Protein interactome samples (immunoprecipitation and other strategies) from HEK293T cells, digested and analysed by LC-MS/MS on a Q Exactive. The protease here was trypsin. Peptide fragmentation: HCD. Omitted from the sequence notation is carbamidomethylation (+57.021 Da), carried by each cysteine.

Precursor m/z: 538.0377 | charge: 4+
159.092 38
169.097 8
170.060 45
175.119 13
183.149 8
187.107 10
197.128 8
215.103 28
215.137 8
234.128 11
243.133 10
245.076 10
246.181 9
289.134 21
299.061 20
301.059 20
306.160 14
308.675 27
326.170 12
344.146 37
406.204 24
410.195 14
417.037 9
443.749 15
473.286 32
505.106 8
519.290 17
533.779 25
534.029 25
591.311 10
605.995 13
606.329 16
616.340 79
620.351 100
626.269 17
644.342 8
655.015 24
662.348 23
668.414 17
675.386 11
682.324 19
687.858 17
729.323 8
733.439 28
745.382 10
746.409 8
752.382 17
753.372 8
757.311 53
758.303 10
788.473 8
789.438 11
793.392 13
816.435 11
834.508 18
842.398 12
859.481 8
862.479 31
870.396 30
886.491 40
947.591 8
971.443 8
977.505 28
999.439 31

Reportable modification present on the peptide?
The answer is no.

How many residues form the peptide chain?
A total of 19 residues.

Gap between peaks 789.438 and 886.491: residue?
The gap amounts to 97.053; the matching residue is proline (P) at residue mass 97.053.

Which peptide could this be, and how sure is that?
- WFALKESGSEKPSEDVLVK | 0.99

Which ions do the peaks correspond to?
  246.181 y2
  789.438 y7
  886.491 y8
  443.749 y8^2
  644.342 y12^2
  687.858 y13^2
  752.382 y14^2
  816.435 y15^2
  605.995 y17^3
  655.015 y18^3
  306.160 a2
  533.779 parent-NH3^4
  159.092 imm(W)
  534.029 parent-NH3^4 isotope
  606.329 y17^3 isotope

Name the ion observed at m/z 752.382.
m/z 752.382 represents y14^2, namely the last 14 residues (ESGSEKPSEDVLVK), charge 2+.

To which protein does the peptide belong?
A-kinase anchor protein 17A (AKAP17A, Q02040), residues 158 to 176.